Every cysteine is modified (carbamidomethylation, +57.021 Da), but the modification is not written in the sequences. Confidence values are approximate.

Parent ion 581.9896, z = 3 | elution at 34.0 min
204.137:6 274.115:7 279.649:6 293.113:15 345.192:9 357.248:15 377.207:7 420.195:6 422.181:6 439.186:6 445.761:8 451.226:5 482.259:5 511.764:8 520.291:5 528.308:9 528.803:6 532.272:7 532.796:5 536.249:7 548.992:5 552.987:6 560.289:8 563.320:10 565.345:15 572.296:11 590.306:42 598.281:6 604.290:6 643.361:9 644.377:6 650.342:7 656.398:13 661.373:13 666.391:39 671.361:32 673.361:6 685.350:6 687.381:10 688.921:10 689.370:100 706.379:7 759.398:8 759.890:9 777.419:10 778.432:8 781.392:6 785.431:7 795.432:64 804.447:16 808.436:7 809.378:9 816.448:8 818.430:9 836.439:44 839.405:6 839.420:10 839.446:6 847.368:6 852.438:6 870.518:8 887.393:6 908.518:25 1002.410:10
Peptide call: HPNAIGVFLETAHPIK
Assignment confidence: 99%
Alternative assignments: none found
Calculated mass: 1742.9468 Da | Precursor error: +0.1 ppm | Share of listed intensity explained: 56% | Neutral mass: 1742.947 Da
Fragment ions:
204.137 6 none
274.115 7 none
279.649 6 none
293.113 15 none
345.192 9 b7(2+)
357.248 15 y3
377.207 7 none
420.195 6 b4
422.181 6 none
439.186 6 none
445.761 8 y8-18(2+)
451.226 5 none
482.259 5 none
511.764 8 none
520.291 5 none
528.308 9 none
528.803 6 none
532.272 7 none
532.796 5 none
536.249 7 none
548.992 5 none
552.987 6 none
560.289 8 none
563.320 10 none
565.345 15 y5
572.296 11 b6-18
590.306 42 b6
598.281 6 none
604.290 6 none
643.361 9 none
644.377 6 none
650.342 7 none
656.398 13 none
661.373 13 a7
666.391 39 y6
671.361 32 b7-18
673.361 6 none
685.350 6 b13-18(2+)
687.381 10 none
688.921 10 none
689.370 100 b7
706.379 7 none
759.398 8 none
759.890 9 none
777.419 10 y7-18
778.432 8 none
781.392 6 none
785.431 7 none
795.432 64 y7
804.447 16 none
808.436 7 none
809.378 9 none
816.448 8 none
818.430 9 b8-18
836.439 44 b8
839.405 6 none
839.420 10 none
839.446 6 none
847.368 6 none
852.438 6 none
870.518 8 none
887.393 6 none
908.518 25 y8
1002.410 10 none

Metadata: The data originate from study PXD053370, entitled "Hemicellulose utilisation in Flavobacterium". The sample is from Flavobacterium sp. F52. The sample: strain: DSM2064 (UW101); material: whole cells; medium: minimal A medium with xyloglucan. The proteins underwent trypsin digestion. The instrument in this experiment was Orbitrap Fusion.